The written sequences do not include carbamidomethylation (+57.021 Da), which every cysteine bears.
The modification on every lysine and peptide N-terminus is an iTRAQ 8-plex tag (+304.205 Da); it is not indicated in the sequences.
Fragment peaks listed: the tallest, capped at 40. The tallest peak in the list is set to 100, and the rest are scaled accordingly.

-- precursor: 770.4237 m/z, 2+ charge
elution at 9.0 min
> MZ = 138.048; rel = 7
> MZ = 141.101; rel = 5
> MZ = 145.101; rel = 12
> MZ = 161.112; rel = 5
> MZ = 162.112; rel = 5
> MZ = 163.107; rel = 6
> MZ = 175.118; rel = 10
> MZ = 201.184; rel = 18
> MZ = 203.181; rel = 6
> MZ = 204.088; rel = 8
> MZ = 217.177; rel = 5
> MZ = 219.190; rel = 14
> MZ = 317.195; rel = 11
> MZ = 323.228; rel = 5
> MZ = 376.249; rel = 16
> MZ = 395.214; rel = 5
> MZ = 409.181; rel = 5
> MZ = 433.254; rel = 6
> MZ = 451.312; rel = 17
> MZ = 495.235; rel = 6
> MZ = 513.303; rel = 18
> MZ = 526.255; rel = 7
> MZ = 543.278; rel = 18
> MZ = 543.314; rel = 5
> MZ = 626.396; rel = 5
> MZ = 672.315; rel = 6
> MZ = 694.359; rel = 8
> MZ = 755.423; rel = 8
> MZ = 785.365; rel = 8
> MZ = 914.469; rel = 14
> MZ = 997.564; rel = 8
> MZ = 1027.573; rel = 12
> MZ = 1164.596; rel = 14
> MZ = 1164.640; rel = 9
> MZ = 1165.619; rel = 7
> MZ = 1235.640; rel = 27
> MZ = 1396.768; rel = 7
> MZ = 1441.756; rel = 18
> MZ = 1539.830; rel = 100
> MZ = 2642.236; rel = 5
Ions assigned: 175.118 -> y(1) +R, 317.195 -> y(3) +AA, 914.469 -> y(8), 1164.596 -> y(10) +HI, 376.249 -> b(1) +A, 513.303 -> b(2) +H, 626.396 -> b(3) +I, 755.423 -> b(4) +E, 997.564 -> b(6) +IE, 526.255 -> y(5)-NH3, 1539.830 -> p
Best candidate: AHIEIEPEAAR
Match confidence: high, 99%
Modified residues: only the fixed ones
Molecular formula: C60[13C]7H110N19[15N]O21
Monoisotopic mass: 1538.8360 Da
Share of listed intensity explained: 44%
Bonds covered: 7 of 10
Measured neutral mass: 1538.833 Da
Order taken from the database: I5-E6, P7-E8

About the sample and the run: In terms of species, the sample is from Arachis hypogaea. Experimental condition: run type: fraction series; material: shell; extract: high-pH reversed-phase peptide fraction; itraq channels: mixed treatment conditions. Enzyme: trypsin. Which instrument? TripleTOF 5600.